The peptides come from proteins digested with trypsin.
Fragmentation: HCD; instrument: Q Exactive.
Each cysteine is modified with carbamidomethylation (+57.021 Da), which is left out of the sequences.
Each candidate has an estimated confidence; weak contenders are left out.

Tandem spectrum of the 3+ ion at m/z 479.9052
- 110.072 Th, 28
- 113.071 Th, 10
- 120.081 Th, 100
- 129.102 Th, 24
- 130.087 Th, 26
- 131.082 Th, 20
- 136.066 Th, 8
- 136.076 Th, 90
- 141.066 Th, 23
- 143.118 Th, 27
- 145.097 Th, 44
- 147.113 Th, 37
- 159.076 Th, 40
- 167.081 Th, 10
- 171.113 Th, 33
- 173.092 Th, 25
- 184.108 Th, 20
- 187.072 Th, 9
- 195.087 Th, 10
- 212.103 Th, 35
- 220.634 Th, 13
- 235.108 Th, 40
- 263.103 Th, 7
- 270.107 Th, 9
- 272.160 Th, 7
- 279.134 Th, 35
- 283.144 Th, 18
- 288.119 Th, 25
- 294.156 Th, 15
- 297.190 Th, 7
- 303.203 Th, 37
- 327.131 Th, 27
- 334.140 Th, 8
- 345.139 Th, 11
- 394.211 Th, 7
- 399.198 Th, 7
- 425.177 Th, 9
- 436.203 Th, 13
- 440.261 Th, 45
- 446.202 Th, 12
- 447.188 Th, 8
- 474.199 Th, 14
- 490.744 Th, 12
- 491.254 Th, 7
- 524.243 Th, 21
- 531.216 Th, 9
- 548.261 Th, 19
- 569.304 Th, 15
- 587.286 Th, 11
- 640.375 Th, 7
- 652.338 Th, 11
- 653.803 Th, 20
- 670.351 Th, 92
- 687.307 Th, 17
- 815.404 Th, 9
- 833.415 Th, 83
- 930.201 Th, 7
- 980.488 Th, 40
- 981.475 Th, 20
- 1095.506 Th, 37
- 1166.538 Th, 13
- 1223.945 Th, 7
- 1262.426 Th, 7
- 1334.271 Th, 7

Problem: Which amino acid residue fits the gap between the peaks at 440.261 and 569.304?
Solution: The spacing of 129.043 matches glutamate (E), whose residue mass is 129.043.

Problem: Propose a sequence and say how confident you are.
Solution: LGTADFYTEHGVK (prob. 99%)

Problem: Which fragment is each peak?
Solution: 110.072 (imm. H), 120.081 (imm. F), 129.102 (y1-H2O), 130.087 (y1-NH3), 131.082 (internal-GT-CO), 136.076 (imm. Y), 141.066 (internal-GT-H2O), 143.118 (a2), 145.097 (internal-TA-CO), 147.113 (y1), 159.076 (internal-GT), 171.113 (b2), 173.092 (internal-TA), 187.072 (internal-AD), 195.087 (internal-HG), 220.634 (y4++), 235.108 (internal-DF-CO), 263.103 (internal-DF), 270.107 (internal-TAD-H2O), 272.160 (b3), 288.119 (internal-TAD), 294.156 (internal-HGV), 303.203 (y3), 334.140 (internal-ADF), 345.139 (internal-GTAD), 425.177 (internal-TEHG), 440.261 (y4), 490.744 (y8++), 531.216 (internal-YTEH), 548.261 (y9++), 569.304 (y5), 587.286 (b6-H2O), 652.338 (y6-H2O), 653.803 (y12-H2O++), 670.351 (y6), 815.404 (y7-H2O), 833.415 (y7), 980.488 (y8), 1095.506 (y9), 1166.538 (y10)

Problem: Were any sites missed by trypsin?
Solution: None.

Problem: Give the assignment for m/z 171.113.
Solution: At m/z 171.113: b2, corresponding to the first 2 residues (LG), charge 1+.

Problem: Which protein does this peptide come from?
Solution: Multifunctional protein CAD (CAD, P27708), residues 1346 to 1358.

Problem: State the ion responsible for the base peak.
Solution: The ion observed at m/z 120.081 is imm. F. It represents the immonium ion of phenylalanine.